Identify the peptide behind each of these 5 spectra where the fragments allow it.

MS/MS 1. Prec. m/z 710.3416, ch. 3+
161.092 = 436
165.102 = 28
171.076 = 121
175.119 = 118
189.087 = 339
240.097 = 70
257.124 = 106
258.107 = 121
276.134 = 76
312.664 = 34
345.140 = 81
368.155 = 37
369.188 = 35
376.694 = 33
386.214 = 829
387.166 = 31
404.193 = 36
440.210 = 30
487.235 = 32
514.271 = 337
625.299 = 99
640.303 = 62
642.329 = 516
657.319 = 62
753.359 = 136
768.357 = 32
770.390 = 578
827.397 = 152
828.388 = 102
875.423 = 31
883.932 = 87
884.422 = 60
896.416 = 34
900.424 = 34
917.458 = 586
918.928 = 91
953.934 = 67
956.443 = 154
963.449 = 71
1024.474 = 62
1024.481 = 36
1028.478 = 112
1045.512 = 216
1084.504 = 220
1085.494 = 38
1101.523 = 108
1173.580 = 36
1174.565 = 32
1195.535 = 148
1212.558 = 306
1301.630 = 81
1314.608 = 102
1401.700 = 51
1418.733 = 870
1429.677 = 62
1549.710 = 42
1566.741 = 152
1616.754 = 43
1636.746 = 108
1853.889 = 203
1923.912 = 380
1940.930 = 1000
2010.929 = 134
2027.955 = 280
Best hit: TSSSLSHQQQQFQQQPNR, probability 99%
Error: -0.8 ppm; Matched intensity: 81%; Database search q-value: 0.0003
Peak identities:
- 175.119: y1
- 386.214: y3
- 514.271: y4
- 642.329: y5
- 770.390: y6
- 917.458: y7
- 1045.512: y8
- 1173.580: y9
- 1301.630: y10
- 1429.677: y11
- 1566.741: y12
- 827.397: y13 2+
- 883.932: y14 2+
- 1853.889: y15
- 1940.930: y16
- 2027.955: y17
- 189.087: b2
- 828.388: b8
- 956.443: b9
- 1084.504: b10
- 1212.558: b11
- 369.188: y3-NH3
- 625.299: y5-NH3
- 753.359: y6-NH3
- 900.424: y7-NH3
- 1028.478: y8-NH3
- 1549.710: y12-NH3
- 1636.746: y13-NH3
- 875.423: y14-NH3 2+
- 918.928: y15-NH3 2+
- 1923.912: y16-NH3
- 2010.929: y17-NH3
- 171.076: b2-H2O
- 258.107: b3-H2O
- 345.140: b4-H2O
- 1195.535: b11-NH3
- 161.092: a2
- 257.124: internal-QQ
- 276.134: internal-QF
- 404.193: internal-QQF

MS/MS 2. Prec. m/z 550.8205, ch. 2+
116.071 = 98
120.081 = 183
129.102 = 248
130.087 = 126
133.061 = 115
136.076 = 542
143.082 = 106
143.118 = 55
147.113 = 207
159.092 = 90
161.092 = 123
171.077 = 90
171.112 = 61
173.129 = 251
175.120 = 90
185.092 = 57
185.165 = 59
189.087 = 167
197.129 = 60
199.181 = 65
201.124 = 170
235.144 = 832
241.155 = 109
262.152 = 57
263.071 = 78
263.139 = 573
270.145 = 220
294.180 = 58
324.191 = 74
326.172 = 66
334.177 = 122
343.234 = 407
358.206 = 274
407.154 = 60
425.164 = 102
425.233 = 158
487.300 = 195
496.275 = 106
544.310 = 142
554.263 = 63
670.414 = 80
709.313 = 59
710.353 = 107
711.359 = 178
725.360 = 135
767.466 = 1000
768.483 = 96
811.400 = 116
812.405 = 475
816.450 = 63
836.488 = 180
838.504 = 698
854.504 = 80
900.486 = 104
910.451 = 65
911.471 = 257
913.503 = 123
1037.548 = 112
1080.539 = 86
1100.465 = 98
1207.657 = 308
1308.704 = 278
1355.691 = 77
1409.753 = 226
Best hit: YVAPEVVPVK, probability 99%
Error: -1.2 ppm; Matched intensity: 42%; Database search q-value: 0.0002
Peak identities:
- 147.113: y1
- 343.234: y3
- 670.414: y6
- 767.466: y7
- 838.504: y8
- 263.139: b2
- 334.177: b3
- 129.102: y1-H2O
- 130.087: y1-NH3
- 235.144: a2
- 326.172: internal-PEV
- 136.076: Y immonium

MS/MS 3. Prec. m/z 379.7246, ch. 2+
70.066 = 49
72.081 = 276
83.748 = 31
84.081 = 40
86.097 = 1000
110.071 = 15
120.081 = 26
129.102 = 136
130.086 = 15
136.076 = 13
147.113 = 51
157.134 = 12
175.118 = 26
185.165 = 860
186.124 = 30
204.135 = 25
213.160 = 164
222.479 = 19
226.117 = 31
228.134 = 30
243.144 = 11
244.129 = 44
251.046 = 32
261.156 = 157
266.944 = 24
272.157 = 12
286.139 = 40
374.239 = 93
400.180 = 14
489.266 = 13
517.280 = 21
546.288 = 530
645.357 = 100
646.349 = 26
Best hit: LVGDLNK, probability 99%
Error: +1.6 ppm; Matched intensity: 90%; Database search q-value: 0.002
Peak identities:
- 147.113: y1
- 261.156: y2
- 374.239: y3
- 489.266: y4
- 546.288: y5
- 645.357: y6
- 213.160: b2
- 129.102: y1-H2O
- 130.086: y1-NH3
- 243.144: y2-H2O
- 244.129: y2-NH3
- 185.165: a2
- 228.134: internal-LN
- 286.139: internal-GDL
- 400.180: internal-GDLN
- 72.081: V immonium
- 84.081: K-NH3 immonium
- 86.097: L/I immonium

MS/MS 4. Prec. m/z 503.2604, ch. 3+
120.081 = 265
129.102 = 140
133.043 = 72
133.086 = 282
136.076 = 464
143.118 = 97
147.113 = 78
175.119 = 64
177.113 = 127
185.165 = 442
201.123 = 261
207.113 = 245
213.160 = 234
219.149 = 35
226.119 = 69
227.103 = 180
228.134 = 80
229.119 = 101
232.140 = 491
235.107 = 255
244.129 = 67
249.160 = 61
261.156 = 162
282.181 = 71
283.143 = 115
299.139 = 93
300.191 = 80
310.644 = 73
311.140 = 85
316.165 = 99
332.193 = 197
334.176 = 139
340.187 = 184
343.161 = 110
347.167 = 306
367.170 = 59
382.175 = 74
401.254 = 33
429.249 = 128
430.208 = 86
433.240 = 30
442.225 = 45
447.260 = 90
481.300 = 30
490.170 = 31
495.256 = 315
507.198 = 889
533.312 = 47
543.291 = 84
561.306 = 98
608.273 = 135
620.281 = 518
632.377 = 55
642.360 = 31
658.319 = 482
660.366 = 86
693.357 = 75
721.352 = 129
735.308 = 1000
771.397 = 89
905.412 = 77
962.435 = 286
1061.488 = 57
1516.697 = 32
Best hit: IVSFVGGIDLC[Carbamidomethyl]DGR, probability 45%; else IVSFVGGLDLC[Carbamidomethyl]DGR, probability 45%
The I/L forms fit the peaks equally well.
Peak identities under the best match:
- 175.119: y1
- 232.140: y2
- 347.167: y3
- 507.198: y4
- 620.281: y5
- 310.644: y5 2+
- 735.308: y6
- 905.412: y8
- 962.435: y9
- 213.160: b2
- 300.191: b3
- 447.260: b4
- 660.366: b7
- 490.170: y4-NH3
- 282.181: b3-H2O
- 429.249: b4-H2O
- 642.360: b7-H2O
- 185.165: a2
- 632.377: a7
- 201.123: internal-ID-CO
- 207.113: internal-SF-CO
- 228.134: internal-GGI
- 229.119: internal-ID
- 235.107: internal-SF
- 316.165: internal-VSF-H2O
- 334.176: internal-VSF
- 343.161: internal-GGID
- 120.081: F immonium
- 133.043: C(cam) immonium

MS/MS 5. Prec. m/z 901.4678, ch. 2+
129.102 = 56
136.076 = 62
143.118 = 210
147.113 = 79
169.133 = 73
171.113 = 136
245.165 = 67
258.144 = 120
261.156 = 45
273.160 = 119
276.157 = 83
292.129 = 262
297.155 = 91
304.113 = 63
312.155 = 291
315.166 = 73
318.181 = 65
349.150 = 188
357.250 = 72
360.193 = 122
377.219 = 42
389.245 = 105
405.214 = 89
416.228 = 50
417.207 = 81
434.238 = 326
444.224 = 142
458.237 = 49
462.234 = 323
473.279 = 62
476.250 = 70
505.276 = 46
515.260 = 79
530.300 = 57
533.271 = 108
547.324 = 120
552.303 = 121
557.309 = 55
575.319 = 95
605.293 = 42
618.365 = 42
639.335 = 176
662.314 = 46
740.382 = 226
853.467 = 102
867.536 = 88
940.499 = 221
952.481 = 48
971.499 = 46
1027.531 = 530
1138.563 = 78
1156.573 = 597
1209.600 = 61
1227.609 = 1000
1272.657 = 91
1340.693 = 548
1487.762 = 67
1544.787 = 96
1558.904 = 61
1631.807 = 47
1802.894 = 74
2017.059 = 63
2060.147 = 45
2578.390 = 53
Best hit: GISGFLAESSLTSYLEK, probability 99%
Error: +3.6 ppm; Matched intensity: 72%; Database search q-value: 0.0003
Peak identities:
- 147.113: y1
- 276.157: y2
- 552.303: y4
- 639.335: y5
- 740.382: y6
- 853.467: y7
- 940.499: y8
- 1027.531: y9
- 1156.573: y10
- 1227.609: y11
- 1340.693: y12
- 1487.762: y13
- 1544.787: y14
- 1631.807: y15
- 171.113: b2
- 258.144: b3
- 315.166: b4
- 462.234: b5
- 575.319: b6
- 129.102: y1-H2O
- 1138.563: y10-H2O
- 1209.600: y11-H2O
- 297.155: b4-H2O
- 444.224: b5-H2O
- 557.309: b6-H2O
- 143.118: a2
- 434.238: a5
- 547.324: a6
- 292.129: internal-SGF
- 304.113: internal-ESS
- 318.181: internal-GFL
- 405.214: internal-ISGF
- 136.076: Y immonium

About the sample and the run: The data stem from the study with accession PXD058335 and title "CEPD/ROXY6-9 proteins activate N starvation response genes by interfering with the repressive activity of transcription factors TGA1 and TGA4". The sample was prepared from Arabidopsis thaliana. The proteins were cleaved with trypsin. Data acquired on Q Exactive HF. Note that fragments of known charge are reported as if singly charged.